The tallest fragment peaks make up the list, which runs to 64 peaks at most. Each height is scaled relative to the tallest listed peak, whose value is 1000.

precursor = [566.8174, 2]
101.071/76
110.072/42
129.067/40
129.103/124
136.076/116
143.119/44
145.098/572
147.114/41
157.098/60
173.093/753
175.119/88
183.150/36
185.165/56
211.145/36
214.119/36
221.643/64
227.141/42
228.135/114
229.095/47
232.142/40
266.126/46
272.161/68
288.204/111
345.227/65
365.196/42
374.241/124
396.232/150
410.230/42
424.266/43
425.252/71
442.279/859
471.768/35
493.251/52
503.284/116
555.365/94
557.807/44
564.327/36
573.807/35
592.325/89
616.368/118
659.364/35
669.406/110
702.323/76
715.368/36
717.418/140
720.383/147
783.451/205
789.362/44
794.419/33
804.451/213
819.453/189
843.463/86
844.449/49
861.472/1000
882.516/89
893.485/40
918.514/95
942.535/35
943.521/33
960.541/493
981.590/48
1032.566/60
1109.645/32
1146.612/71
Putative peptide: TAVGSTLENLK (0.99)
Modified residues: none | Error: +5.9 ppm | Cleavages seen: 8 of 10 | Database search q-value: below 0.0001 | Order taken from the database: T1-A2, N9-L10
Identified fragments: 129.103 y1-H2O; 145.098 a2; 147.114 y1; 157.098 int. VG; 173.093 b2; 272.161 b3; 374.241 y3; 471.768 y9-H2O++; 503.284 y4; 557.807 precursor-H2O++; 616.368 y5; 717.418 y6; 804.451 y7; 843.463 y8-H2O; 844.449 y8-NH3; 861.472 y8; 942.535 y9-H2O; 943.521 y9-NH3; 960.541 y9
Likely interfering peptide: AGVVQHQVVNNLPLGR/3 at m/z 567.66, with 129.067 b2; 175.119 y1; 228.135 b3; 232.142 y2; 345.227 y3; 442.279 y4; 555.365 y5; 592.325 b6; 669.406 y6; 720.383 b7; 783.451 y7; 819.453 b8; 882.516 y8; 918.514 b9; 981.590 y9; 1032.566 b10; 1109.645 y10; 1146.612 b11

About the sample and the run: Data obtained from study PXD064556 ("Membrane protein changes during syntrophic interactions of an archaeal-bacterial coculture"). Organisms in this study: Nitratidesulfovibrio vulgaris str. Hildenborough and Methanococcus maripaludis S2. The sample: material: whole cells; medium: CCMA medium, anaerobic, 37 °C; time: stationary phase. The proteins were cleaved with trypsin. For these measurements the instrument was Orbitrap Exploris 480 and fragmentation was done by HCD.